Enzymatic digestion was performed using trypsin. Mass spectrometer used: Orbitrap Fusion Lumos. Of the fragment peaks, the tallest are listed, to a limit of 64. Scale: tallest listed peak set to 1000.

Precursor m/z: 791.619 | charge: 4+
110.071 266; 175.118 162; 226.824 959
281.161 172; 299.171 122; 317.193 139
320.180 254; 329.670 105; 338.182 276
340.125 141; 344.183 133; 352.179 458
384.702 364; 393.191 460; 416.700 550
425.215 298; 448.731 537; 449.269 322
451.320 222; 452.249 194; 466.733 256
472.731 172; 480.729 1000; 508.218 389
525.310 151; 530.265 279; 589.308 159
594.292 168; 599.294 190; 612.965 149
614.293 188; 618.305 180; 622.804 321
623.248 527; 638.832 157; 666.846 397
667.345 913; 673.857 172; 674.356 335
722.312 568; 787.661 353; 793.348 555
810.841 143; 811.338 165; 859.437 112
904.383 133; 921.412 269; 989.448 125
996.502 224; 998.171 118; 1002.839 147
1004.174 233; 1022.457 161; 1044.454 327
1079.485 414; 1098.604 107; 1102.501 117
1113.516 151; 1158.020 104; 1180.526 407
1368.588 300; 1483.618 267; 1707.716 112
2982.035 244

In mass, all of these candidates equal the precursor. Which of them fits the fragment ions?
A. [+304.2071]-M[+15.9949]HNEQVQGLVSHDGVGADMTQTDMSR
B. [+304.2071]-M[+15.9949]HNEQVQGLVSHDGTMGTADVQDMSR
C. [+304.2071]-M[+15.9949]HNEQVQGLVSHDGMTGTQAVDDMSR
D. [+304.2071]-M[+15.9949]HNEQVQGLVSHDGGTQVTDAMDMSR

Candidate C. A count of matched b and y ions gives 18 for A, 21 for B, 25 for C and 18 for D.

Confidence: 0.99
Matched peaks:
  110.071 immonium H
  175.118 y1
  299.171 internal-QGL
  340.125 internal-SHD
  352.179 b3^2
  393.191 y3
  416.700 b4^2
  452.249 b1
  480.729 b5^2
  508.218 y4
  525.310 b2-CH4SO
  530.265 b6^2
  589.308 b2
  594.292 b7^2
  599.294 b13^3
  614.293 b8-NH3^2
  618.305 b14^3
  622.804 b8^2
  623.248 y5
  722.312 y6
  793.348 y7
  810.841 y15^2
  811.338 y15^2 13C
  904.383 y8-NH3
  921.412 y8
  1022.457 y9
  1044.454 y20-NH3^2
  1079.485 y10
  1102.501 y21^2
  1113.516 b18-NH3^2
  1158.020 y22-NH3^2
  1180.526 y11
  1368.588 y13
  1483.618 y14
  1707.716 y16